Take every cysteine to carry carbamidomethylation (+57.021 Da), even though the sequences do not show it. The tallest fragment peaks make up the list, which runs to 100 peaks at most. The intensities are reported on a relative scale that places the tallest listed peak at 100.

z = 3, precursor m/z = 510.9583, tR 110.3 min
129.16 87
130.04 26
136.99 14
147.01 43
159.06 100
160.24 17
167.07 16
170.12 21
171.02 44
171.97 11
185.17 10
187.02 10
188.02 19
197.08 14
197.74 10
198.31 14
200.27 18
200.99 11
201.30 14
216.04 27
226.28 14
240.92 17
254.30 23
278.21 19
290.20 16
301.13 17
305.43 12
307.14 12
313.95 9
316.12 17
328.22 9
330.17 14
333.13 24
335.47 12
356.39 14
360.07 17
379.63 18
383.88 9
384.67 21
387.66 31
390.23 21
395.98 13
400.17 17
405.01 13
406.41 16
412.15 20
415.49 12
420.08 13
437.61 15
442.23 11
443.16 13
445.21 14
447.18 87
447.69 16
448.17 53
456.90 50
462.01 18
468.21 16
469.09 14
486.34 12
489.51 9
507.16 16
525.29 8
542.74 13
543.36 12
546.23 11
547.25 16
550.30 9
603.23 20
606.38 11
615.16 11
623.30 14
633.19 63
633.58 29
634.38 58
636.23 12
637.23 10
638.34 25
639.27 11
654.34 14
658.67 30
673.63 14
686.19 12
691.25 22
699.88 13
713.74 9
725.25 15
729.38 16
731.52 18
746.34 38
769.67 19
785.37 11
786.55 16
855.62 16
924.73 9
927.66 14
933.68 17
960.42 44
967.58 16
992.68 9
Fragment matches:
147.01  y1 +K
333.13  y2 +W
390.23  y3 +G
447.18  y4 +G
546.23  y5 +V
633.19  y6 +S
746.34  y7 +L
960.42  y9 +TL
658.67  y12^2+ +NLK
216.04  b2 +NT
330.17  b3 +N
443.16  b4 +L
785.37  b7 +KTL
542.74  b10^2+ +LSV
316.12  y2-NH3
654.34  b6-H2O
188.02  a2
159.06  imm(W)
Top hit: NTNLKTLLSVGGWK (prob. 99%)
Theoretical neutral mass: 1529.8566 Da; Precursor mass error: -2.3 ppm; Explained intensity: 29%; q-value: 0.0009; Organism: Mus musculus; Measured neutral mass: 1529.853 Da; Order taken from the database: N1-T2, T6-L7

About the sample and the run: Sampled organism(s): Mus musculus. Proteins were subjected to digestion with trypsin. Fragments were measured at unit resolution, so match them within 0.5 m/z.